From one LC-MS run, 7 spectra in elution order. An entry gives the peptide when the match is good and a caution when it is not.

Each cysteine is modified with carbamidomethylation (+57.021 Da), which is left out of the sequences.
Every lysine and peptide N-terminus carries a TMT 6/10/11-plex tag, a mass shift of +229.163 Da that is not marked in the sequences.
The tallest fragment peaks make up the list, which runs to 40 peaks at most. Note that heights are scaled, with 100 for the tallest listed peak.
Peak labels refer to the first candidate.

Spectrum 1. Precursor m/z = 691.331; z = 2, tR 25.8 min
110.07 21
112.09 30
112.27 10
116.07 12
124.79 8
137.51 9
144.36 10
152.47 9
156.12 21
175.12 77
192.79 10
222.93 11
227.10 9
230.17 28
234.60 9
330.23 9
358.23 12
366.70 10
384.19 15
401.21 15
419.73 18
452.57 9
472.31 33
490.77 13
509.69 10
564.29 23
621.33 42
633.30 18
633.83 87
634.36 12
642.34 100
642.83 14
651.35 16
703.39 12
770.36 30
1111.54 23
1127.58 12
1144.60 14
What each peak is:
y(1) +R: 175.12
y(3) +PE: 401.21
y(4) +Y: 564.29
b(1) +Q: 358.23
y(3)-NH3: 384.19
y(5)-H3PO4: 633.30
y(6)-H3PO4: 770.36
b(3)-NH3: 634.36
b(6)-H3PO4++: 490.77
a(1): 330.23
precursor-H3PO4++: 642.34
internal-PE: 227.10
H immonium: 110.07
R-NH3 immonium: 112.09
tag ion: 230.17
Peptide: QRHS(ph)YPER
Assignment confidence: high, 99%
Formula: C53[13C]4H90N18[15N]O19P; Theoretical neutral mass: 1380.6503 Da; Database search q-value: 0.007

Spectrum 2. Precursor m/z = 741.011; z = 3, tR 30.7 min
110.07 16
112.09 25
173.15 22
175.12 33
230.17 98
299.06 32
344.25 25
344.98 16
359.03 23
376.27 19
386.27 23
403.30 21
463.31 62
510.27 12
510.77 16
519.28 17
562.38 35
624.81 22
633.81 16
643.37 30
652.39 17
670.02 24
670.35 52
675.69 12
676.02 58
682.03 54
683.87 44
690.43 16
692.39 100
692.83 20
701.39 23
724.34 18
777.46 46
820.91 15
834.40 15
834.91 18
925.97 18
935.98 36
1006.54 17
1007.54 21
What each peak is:
y(1) +K: 376.27
y(2) +S: 463.31
y(3) +V: 562.38
y(4) +Q: 690.43
b(1) +R: 386.27
b(7)-H3PO4++: 519.28
b(9)-H3PO4++: 633.81
H immonium: 110.07
R-NH3 immonium: 112.09
tag ion: 230.17
Peptide: RSRSHS(ph)DNDS(ph)QVSK
Assignment confidence: medium, 75%
Alternatives: RS(ph)RSHSDNDS(ph)QVSK - very low, 10%; RSRS(ph)HSDNDS(ph)QVSK - very low, 10%

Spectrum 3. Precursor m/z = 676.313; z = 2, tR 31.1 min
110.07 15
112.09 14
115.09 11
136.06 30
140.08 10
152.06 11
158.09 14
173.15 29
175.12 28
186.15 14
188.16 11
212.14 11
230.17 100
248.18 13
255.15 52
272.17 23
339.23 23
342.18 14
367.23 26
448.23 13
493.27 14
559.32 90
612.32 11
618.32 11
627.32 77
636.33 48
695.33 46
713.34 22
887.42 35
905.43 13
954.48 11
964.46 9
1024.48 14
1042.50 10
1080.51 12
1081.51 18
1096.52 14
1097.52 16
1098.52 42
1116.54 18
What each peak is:
y(1) +R: 175.12
y(2) +P: 272.17
y(5) +ISS: 559.32
b(1) +H: 367.23
y(1)-NH3: 158.09
y(2)-NH3: 255.15
y(3)-NH3: 342.18
y(9)-H3PO4: 887.42
b(3)-H3PO4: 493.27
b(5)-H3PO4: 695.33
b(7)-H3PO4++: 448.23
a(1): 339.23
precursor-H3PO4++: 627.32
H immonium: 110.07
R-NH3 immonium: 112.09
tag ion: 230.17
Peptide: HGS(ph)SDISSPR
Assignment confidence: medium, 75%
Alternatives: HGSS(ph)DISSPR - very low, 20%

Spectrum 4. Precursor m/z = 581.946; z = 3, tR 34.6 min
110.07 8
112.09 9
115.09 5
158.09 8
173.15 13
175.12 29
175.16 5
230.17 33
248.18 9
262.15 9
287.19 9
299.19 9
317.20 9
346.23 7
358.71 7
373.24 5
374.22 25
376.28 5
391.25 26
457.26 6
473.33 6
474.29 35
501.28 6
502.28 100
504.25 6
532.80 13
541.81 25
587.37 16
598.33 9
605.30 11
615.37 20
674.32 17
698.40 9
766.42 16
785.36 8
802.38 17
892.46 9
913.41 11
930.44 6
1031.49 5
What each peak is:
y(1) +R: 175.12
y(2) +S: 262.15
y(4) +NQ: 504.25
y(5) +T: 605.30
b(1) +G: 287.19
b(2) +S: 374.22
b(3) +Q: 502.28
b(4) +I: 615.37
y(1)-NH3: 158.09
y(6)-H3PO4: 674.32
y(7)-H3PO4: 802.38
y(8)-H3PO4: 930.44
y(9)-H3PO4: 1031.49
b(5)-H2O: 698.40
a(2): 346.23
a(3): 474.29
a(4): 587.37
R-NH3 immonium: 112.09
tag ion: 230.17
Peptide: GSQITQQS(ph)TNQSR
Assignment confidence: fairly high, 95%
Alternatives: GSQITQQST(ph)NQSR - very low, 5%
Formula: C63[13C]4H116N22[15N]O29P; Theoretical neutral mass: 1742.8151 Da; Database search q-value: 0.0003

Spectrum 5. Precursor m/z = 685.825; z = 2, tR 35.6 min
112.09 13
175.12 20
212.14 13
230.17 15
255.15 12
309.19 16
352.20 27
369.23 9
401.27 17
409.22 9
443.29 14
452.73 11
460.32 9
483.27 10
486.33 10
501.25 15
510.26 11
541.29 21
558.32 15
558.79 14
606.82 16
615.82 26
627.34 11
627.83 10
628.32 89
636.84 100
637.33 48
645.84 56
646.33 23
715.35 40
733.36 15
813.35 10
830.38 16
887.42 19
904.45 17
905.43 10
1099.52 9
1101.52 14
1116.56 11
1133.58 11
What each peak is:
y(1) +R: 175.12
y(3) +PP: 369.23
y(5) +GG: 483.27
y(6) +Y: 646.33
b(2) +GR: 443.29
b(3) +D: 558.32
y(2)-NH3: 255.15
y(3)-NH3: 352.20
y(4)-NH3: 409.22
y(7)-H3PO4: 715.35
y(8)-H3PO4: 830.38
b(3)-NH3: 541.29
b(4)-H3PO4: 627.34
b(7)-H3PO4: 904.45
b(7)-H3PO4++: 452.73
b(8)-H3PO4++: 501.25
precursor-H3PO4++: 636.84
R-NH3 immonium: 112.09
tag ion: 230.17
Peptide: GRDS(ph)YGGPPR
Assignment confidence: high, 99%
Formula: C52[13C]4H89N17[15N]O20P; Theoretical neutral mass: 1369.6343 Da; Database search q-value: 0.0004

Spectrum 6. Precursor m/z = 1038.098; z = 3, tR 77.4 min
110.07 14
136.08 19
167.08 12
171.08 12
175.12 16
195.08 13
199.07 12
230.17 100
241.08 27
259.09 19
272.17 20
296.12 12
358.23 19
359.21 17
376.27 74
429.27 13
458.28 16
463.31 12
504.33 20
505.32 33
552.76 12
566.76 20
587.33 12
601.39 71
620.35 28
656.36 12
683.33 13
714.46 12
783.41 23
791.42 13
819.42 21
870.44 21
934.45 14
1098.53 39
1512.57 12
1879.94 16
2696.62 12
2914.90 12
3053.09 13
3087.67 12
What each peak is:
y(1) +K: 376.27
y(2) +E: 505.32
y(3) +D: 620.35
y(4) +Y: 783.41
y(5) +S: 870.44
y(7) +PM: 1098.53
b(1) +Q: 358.23
b(2) +A: 429.27
b(4) +SA: 587.33
b(5)-H3PO4: 656.36
b(6)-H3PO4: 819.42
b(7)-H3PO4: 934.45
Y immonium: 136.08
tag ion: 230.17
Peptide: QASAS(ph)YDS(ph)EEEEEGLPMSYDEK
Assignment confidence: fairly high, 95%
Formula: C119[13C]8H194N26[15N]2O56P2S; Theoretical neutral mass: 3111.2599 Da

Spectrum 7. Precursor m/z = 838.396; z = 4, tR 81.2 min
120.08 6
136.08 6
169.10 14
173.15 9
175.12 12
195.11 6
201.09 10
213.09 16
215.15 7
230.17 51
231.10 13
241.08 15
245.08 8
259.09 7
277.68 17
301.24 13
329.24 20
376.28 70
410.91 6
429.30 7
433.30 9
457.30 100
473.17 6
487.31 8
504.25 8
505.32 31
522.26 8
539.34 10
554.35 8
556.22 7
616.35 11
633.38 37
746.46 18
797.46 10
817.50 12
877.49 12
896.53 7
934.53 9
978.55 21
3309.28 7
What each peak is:
y(1) +K: 376.28
y(2) +E: 505.32
y(3) +Q: 633.38
y(4) +L: 746.46
y(5) +A: 817.50
b(1) +V: 329.24
b(2) +Q: 457.30
b(3) +P: 554.35
b(6) +PPE: 877.49
b(7) +T: 978.55
y(2)-H2O: 487.31
y(3)-NH3: 616.35
a(1): 301.24
a(2): 429.30
internal-PA: 169.10
internal-PP: 195.11
internal-AE: 201.09
internal-ET-H2O: 213.09
internal-ET: 231.10
internal-EE-H2O: 241.08
internal-EE: 259.09
internal-PPPET: 522.26
internal-PAEEE: 556.22
tag ion: 230.17
Peptide: VQPPPETPAEEEMETET(ph)EAEALQEK
Assignment confidence: low, 45%
Alternatives: VQPPPETPAEEEMET(ph)ETEAEALQEK - low, 40%

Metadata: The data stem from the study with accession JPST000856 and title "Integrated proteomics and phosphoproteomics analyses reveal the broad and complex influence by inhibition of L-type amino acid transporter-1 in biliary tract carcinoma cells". Sampled organism(s): Homo sapiens. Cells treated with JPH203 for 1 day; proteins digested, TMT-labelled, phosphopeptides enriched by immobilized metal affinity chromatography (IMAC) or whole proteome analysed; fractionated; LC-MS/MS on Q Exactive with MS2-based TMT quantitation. Conditions of this sample: strain: KKU-055; material: biliary tract cancer cells; extract: IMAC phosphopeptide enrichment. Enzyme: trypsin. What were the spectra measured on? Q Exactive.